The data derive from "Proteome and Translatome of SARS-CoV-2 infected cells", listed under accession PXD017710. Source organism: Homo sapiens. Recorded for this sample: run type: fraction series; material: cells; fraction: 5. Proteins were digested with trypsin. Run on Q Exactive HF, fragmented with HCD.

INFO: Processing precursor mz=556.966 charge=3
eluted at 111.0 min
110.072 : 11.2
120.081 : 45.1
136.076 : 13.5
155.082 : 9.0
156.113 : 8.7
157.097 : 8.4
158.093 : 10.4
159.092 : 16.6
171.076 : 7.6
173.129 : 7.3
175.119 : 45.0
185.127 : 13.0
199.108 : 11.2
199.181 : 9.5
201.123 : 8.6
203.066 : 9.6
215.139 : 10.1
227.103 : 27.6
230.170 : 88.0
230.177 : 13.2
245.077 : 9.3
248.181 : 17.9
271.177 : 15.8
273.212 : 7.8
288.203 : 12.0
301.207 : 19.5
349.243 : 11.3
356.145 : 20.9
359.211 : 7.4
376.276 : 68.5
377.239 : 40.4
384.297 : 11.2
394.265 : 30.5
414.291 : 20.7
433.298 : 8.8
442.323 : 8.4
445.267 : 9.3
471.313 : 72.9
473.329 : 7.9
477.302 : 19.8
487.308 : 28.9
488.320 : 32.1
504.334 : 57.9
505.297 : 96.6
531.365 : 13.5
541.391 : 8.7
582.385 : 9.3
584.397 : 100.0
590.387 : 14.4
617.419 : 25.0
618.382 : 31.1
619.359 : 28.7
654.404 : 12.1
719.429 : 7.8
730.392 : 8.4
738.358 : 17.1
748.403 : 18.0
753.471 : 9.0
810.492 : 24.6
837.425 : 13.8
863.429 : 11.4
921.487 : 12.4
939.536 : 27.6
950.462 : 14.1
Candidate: (+229.16)-FQLTSDEMSLLR [firm, 99%]
Modifications: a TMT 6/10/11-plex tag on the N-terminus; Theoretical neutral mass: 1667.8755 Da; Matched intensity: 40%; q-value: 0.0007; Protein: Conserved oligomeric Golgi complex subunit 6 (COG6, Q9Y2V7); Organism: Homo sapiens; Stretches of unproven order: S9-L10
Marked peaks:
110.072 : 11.2 (?)
120.081 : 45.1 (immonium F)
136.076 : 13.5 (?)
155.082 : 9.0 (?)
156.113 : 8.7 (?)
157.097 : 8.4 (?)
158.093 : 10.4 (y1-NH3)
159.092 : 16.6 (?)
171.076 : 7.6 (?)
173.129 : 7.3 (?)
175.119 : 45.0 (y1)
185.127 : 13.0 (?)
199.108 : 11.2 (?)
199.181 : 9.5 (?)
201.123 : 8.6 (?)
203.066 : 9.6 (?)
215.139 : 10.1 (?)
227.103 : 27.6 (?)
230.170 : 88.0 (intact tag)
230.177 : 13.2 (?)
245.077 : 9.3 (?)
248.181 : 17.9 (?)
271.177 : 15.8 (y2-NH3)
273.212 : 7.8 (?)
288.203 : 12.0 (y2)
301.207 : 19.5 (?)
349.243 : 11.3 (a1)
356.145 : 20.9 (?)
359.211 : 7.4 (?)
376.276 : 68.5 (?)
377.239 : 40.4 (b1)
384.297 : 11.2 (?)
394.265 : 30.5 (?)
414.291 : 20.7 (?)
433.298 : 8.8 (?)
442.323 : 8.4 (?)
445.267 : 9.3 (?)
471.313 : 72.9 (?)
473.329 : 7.9 (?)
477.302 : 19.8 (a2)
487.308 : 28.9 (?)
488.320 : 32.1 (y4)
504.334 : 57.9 (?)
505.297 : 96.6 (b2)
531.365 : 13.5 (?)
541.391 : 8.7 (?)
582.385 : 9.3 (?)
584.397 : 100.0 (?)
590.387 : 14.4 (a3)
617.419 : 25.0 (?)
618.382 : 31.1 (b3)
619.359 : 28.7 (y5)
654.404 : 12.1 (?)
719.429 : 7.8 (b4)
730.392 : 8.4 (y6-H2O)
738.358 : 17.1 (?)
748.403 : 18.0 (y6)
753.471 : 9.0 (?)
810.492 : 24.6 (?)
837.425 : 13.8 (?)
863.429 : 11.4 (y7)
921.487 : 12.4 (b6)
939.536 : 27.6 (?)
950.462 : 14.1 (y8)